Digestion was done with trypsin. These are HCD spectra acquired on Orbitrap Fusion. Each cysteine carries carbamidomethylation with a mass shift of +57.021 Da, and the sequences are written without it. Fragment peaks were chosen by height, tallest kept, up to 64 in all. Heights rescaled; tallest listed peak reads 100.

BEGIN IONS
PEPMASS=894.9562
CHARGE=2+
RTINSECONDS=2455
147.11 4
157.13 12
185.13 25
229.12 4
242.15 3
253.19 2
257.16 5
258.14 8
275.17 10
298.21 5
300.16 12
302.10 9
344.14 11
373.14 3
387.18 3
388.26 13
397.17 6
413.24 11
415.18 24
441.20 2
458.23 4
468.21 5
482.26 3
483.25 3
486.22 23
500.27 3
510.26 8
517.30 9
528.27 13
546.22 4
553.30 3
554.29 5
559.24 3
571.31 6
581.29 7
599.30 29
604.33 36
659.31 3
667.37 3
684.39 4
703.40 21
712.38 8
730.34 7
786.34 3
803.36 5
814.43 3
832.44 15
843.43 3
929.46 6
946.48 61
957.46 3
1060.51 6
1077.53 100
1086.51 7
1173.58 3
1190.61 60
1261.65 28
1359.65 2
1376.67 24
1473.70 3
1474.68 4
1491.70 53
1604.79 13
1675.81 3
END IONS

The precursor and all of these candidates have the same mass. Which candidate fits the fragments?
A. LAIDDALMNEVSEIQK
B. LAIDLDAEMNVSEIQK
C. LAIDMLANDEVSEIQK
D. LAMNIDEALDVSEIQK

The peptide is LAIDDALMNEVSEIQK (A). Matched b and y ions: 23 for A, 16 for B, 16 for C and 10 for D.

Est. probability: 99%
Ion assignments:
y9 1077.53
y8 946.48
y10 1190.61
y13 1491.70
y5 604.33
b6 599.30
y11 1261.65
b2 185.13
y12 1376.67
int AIDD 415.18
y6 703.40
y7 832.44
y3 388.26
y14 1604.79
b5 528.27
a2 157.13
int AID 300.16
int IDD 344.14
b4 413.24
y2 275.17
y4 517.30
int DDA 302.10
b5-H2O 510.26
y2-NH3 258.14
b7 712.38
b6-H2O 581.29
b10 1086.51
a6 571.31
y8-NH3 929.46
y2-H2O 257.16
b3 298.21
y13-NH3 1474.68
int ID 229.12
y1 147.11
a7 684.39
int SEIQ 458.23
y4-NH3 500.27
y7-H2O 814.43
y10-NH3 1173.58
int IQ 242.15
y13-H2O 1473.70
b8 843.43
y15 1675.81
y12-NH3 1359.65